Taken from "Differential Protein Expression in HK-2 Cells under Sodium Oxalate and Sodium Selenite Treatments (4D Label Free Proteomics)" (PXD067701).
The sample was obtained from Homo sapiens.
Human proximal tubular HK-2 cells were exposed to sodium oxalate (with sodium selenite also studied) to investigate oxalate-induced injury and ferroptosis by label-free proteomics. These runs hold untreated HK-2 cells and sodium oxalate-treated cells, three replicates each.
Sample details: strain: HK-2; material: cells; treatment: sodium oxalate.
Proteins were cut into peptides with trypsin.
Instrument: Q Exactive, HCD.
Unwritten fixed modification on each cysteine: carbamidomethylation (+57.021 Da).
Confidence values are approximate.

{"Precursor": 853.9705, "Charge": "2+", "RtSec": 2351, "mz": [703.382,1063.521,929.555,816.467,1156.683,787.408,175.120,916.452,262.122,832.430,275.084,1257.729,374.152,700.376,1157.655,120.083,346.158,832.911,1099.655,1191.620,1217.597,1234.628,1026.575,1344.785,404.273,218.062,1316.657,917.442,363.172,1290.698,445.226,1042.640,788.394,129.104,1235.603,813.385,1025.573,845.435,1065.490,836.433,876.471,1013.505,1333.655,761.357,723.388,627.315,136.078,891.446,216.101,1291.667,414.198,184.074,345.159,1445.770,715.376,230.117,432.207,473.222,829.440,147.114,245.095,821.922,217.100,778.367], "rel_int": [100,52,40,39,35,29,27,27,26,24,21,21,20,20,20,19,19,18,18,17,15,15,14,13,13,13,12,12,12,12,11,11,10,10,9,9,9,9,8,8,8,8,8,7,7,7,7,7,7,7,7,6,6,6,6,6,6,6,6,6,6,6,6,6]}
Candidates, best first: {"FNTSTGGLLLPSDTKR": "firm, 99%"}
Modified residues: none | Formula: C74H123N21O25 | Mass error: +15.5 ppm | Cleavages seen: 11 of 15 | Protein: X-ray repair cross-complementing protein 6 (XRCC6, P12956) | Position in protein: 303-318 | Organism: Homo sapiens | Neutral mass: 1705.926 Da | Termini: one end was not made by the enzyme | Residues whose order the peaks leave open: F1-N2, P11-D13, T14-K15
Fragment assignments: 120.083 -> immonium F, 175.120 -> y1, 216.101 -> internal NT, 245.095 -> b2-NH3, 262.122 -> b2, 345.159 -> b3-H2O, 363.172 -> b3, 404.273 -> y3, 703.382 -> y6, 761.357 -> b8-NH3, 816.467 -> y7, 929.555 -> y8, 1042.640 -> y9, 1099.655 -> y10, 1156.683 -> y11, 1257.729 -> y12, 1344.785 -> y13